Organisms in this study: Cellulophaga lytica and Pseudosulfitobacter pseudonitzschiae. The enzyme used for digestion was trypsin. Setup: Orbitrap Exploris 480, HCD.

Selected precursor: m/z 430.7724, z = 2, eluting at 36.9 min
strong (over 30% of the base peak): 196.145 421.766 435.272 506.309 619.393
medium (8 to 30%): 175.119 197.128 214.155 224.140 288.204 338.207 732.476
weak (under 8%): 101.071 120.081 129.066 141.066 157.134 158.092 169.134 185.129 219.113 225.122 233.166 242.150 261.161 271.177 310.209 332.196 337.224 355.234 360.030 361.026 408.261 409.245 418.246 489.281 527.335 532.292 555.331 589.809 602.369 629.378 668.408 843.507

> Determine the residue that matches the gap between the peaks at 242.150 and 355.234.
A residue mass of 113.084, that of leucine or isoleucine (L/I), matches the observed gap of 113.084.

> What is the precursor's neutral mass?
859.530 Da; that is (m/z − 1.00728) times 2.

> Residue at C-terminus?
Residue: arginine (R).

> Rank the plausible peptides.
#1 QLLAFLR (confidence 99%)

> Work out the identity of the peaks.
y1 = 175.119, y2 = 288.204, y3 = 435.272, y4 = 506.309, y5 = 619.393, y6 = 732.476, b2 = 242.150, b3 = 355.234, y1-NH3 = 158.092, y2-NH3 = 271.177, y3-NH3 = 418.246, y4-NH3 = 489.281, y5-NH3 = 602.369, b2-H2O = 224.140, b2-NH3 = 225.122, b3-H2O = 337.224, b3-NH3 = 338.207, b4-H2O = 408.261, b4-NH3 = 409.245, b5-H2O = 555.331, b6-H2O = 668.408, a1 = 101.071, a2 = 214.155, precursor-H2O++ = 421.766, LA-CO internal = 157.134, LA internal = 185.129, AF internal = 219.113, FL-CO internal = 233.166, FL internal = 261.161, LAF internal = 332.196, immonium F = 120.081

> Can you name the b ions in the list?
b2 and b3.

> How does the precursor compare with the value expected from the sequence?
From the calculated m/z, 430.7713, an error of +2.6 ppm follows.